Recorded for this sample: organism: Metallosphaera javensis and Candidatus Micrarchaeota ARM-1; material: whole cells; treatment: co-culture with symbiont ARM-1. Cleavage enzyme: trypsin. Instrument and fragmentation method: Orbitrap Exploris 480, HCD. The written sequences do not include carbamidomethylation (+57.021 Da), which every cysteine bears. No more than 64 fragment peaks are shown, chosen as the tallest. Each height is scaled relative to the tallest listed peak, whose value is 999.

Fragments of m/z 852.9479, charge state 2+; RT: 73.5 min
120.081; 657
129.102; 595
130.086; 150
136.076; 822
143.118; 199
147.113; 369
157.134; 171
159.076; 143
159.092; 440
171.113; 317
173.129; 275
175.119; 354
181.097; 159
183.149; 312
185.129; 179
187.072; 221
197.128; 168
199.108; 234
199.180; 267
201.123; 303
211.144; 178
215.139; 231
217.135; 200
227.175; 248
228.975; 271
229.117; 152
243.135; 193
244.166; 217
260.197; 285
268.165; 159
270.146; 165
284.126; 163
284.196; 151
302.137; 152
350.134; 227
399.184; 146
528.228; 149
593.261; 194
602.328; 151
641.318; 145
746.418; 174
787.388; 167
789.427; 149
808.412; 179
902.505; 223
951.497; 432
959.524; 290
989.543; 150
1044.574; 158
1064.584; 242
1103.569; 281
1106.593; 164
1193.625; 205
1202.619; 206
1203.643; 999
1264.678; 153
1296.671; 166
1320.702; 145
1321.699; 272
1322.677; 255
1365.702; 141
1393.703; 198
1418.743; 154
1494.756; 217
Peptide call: unknown
Neutral mass: 1703.881 Da